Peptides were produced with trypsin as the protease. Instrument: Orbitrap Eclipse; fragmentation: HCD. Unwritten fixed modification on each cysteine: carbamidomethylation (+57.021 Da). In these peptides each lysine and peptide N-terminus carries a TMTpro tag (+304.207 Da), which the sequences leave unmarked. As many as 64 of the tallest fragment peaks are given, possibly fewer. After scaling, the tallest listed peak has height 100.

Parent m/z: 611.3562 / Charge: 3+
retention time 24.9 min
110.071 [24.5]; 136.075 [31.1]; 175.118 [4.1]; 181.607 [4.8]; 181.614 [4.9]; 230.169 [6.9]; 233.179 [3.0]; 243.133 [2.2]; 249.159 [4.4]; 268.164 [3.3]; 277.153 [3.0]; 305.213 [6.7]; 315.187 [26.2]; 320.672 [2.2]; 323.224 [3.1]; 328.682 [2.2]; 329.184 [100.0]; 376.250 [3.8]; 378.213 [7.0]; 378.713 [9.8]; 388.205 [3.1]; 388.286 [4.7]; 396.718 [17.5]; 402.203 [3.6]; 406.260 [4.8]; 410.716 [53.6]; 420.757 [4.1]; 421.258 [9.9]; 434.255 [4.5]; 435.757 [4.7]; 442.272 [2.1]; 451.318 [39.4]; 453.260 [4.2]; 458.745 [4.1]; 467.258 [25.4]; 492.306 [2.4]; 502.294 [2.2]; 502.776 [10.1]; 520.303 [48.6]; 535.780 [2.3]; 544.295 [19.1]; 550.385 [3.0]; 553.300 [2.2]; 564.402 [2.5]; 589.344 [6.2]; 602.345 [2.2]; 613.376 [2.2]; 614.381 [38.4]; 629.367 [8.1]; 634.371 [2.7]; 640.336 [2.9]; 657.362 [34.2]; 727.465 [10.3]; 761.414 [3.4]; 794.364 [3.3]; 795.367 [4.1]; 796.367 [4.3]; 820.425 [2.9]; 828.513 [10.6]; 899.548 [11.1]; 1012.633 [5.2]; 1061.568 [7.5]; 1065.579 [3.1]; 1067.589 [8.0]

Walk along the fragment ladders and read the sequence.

With m/z 611.3562 and charge 3+, the precursor has a neutral mass of 1831.047 Da.

y series (read from the C-terminus; start 19.018, water plus a proton):
y1 451.318: +432.300 = K(+304.21)
y2 614.381: +163.063 = Y
y3 727.465: +113.084 = L/I
y4 828.513: +101.048 = T
y5 899.548: +71.035 = A
y6 1012.633: +113.085 = L/I
From the final y ion to the whole peptide (MH+): 819.42 = a stretch that the mass alone does not identify

With a proton (1.007) as the starting point, the b ladder from the N-terminus reads:
b1 406.260: +405.253 = T with the terminal +304.21
b2 520.303: +114.043 = N
b3 657.362: +137.059 = H
b4 820.425: +163.063 = Y

Matched to TNHYLATLYK, 1831.049 Da calc. The mass differences alone cannot distinguish L from I.

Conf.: 0.99
Matched peaks:
110.071 → Imm-H
136.075 → Imm-Y
249.159 → internal-YL-CO
277.153 → internal-YL
305.213 → intact tag
320.672 → b3-NH3(2+)
329.184 → b3(2+)
402.203 → b4-NH3(2+)
406.260 → b1
410.716 → b4(2+)
451.318 → y1
458.745 → b5-NH3(2+)
467.258 → b5(2+)
492.306 → a2
502.294 → b2-H2O
502.776 → b6(2+)
520.303 → b2
544.295 → b7-H2O(2+)
553.300 → b7(2+)
614.381 → y2
629.367 → a3
640.336 → b3-NH3
657.362 → b3
727.465 → y3
820.425 → b4
828.513 → y4
899.548 → y5
1012.633 → y6